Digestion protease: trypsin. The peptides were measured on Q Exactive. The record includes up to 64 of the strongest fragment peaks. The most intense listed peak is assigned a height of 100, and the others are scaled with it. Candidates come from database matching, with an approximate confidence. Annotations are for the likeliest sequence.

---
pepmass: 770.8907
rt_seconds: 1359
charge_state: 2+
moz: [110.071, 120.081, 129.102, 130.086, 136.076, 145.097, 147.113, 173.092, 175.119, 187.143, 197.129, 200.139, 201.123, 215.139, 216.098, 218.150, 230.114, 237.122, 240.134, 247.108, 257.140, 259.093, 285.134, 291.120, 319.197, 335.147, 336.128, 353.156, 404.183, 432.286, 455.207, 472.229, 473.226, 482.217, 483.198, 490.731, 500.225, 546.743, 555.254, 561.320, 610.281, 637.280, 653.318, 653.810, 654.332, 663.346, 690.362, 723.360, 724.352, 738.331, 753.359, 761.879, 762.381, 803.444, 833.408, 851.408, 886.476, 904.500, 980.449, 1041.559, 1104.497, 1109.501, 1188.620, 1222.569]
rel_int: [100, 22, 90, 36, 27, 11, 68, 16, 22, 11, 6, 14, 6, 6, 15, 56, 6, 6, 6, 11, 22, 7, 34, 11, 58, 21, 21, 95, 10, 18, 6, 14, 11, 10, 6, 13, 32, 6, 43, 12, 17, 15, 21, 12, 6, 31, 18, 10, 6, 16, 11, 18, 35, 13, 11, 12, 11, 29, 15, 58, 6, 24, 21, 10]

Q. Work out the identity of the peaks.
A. 147.113 y1 +K; 218.150 y2 +A; 319.197 y3 +T; 432.286 y4 +L; 561.320 y5 +E; 690.362 y6 +E; 803.444 y7 +I; 904.500 y8 +T; 1041.559 y9 +H; 1188.620 y10 +F; 663.346 y11++ +H; 216.098 b2 +TN; 353.156 b3 +H; 500.225 b4 +F; 637.280 b5 +H; 738.331 b6 +T; 851.408 b7 +I; 980.449 b8 +E; 490.731 b8++; 1109.501 b9 +E; 555.254 b9++; 1222.569 b10 +L; 129.102 y1-H2O; 130.086 y1-NH3; 200.139 y2-H2O; 201.123 y2-NH3; 886.476 y8-H2O; 654.332 y11-H2O++; 335.147 b3-H2O; 336.128 b3-NH3; 482.217 b4-H2O; 483.198 b4-NH3; 833.408 b7-H2O; 546.743 b9-NH3++; 653.318 b11-H2O++; 653.810 b11-NH3++; 472.229 a4; 761.879 parent-H2O++; 762.381 parent-NH3++; 145.097 internal-TA-CO; 173.092 internal-TA; 187.143 internal-TI-CO; 197.129 internal-TI-H2O; 215.139 internal-TI; 257.140 internal-HF-CO; 259.093 internal-EE; 285.134 internal-HF; 473.226 internal-TIEE; 110.071 imm(H); 120.081 imm(F)

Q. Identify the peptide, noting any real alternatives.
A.
* TNHFHTIEELTAK (near certain)